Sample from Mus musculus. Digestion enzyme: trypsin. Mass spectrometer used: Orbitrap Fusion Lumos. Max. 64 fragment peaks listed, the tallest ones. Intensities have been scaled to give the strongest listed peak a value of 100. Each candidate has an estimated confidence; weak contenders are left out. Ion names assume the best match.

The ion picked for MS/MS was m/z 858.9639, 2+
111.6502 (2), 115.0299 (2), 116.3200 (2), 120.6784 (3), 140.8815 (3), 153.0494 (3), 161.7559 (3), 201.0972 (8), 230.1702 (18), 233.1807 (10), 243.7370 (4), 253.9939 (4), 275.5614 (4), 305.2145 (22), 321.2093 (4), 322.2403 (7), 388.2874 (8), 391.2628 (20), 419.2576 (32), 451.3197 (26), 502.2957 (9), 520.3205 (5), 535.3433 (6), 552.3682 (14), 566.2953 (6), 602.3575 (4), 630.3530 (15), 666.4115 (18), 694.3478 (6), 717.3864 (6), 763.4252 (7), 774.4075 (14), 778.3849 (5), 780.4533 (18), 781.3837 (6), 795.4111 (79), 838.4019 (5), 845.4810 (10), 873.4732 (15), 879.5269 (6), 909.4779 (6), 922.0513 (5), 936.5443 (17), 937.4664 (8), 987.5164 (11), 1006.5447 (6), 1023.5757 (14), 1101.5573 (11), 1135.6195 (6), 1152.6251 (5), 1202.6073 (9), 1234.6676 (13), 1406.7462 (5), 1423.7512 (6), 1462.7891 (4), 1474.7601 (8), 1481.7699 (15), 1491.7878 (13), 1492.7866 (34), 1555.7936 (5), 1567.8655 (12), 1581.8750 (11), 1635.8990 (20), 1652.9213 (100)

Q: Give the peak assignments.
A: 305.2145 is whole tag, 391.2628 is a1, 419.2576 is b1, 451.3197 is y1, 502.2957 is b2-CH4SO, 535.3433 is y2-NH3, 552.3682 is y2, 566.2953 is b2, 630.3530 is b3-CH4SO, 666.4115 is y3, 694.3478 is b3, 717.3864 is b4-CH4SO, 763.4252 is y4-NH3, 774.4075 is b5-CH4SO, 780.4533 is y4, 781.3837 is b4, 838.4019 is b5, 873.4732 is b6-CH4SO, 879.5269 is y5, 909.4779 is a6, 936.5443 is y6, 937.4664 is b6, 987.5164 is b7-CH4SO, 1006.5447 is y7-NH3, 1023.5757 is y7, 1101.5573 is b8-CH4SO, 1202.6073 is b9-CH4SO, 1234.6676 is y9-CH4SO

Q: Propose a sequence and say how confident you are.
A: (+304.21)-NM(+15.99)QSGVNNTK(+304.21) - 99%

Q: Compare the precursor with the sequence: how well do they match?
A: theoretical_mz=858.9634; error=+0.6 ppm.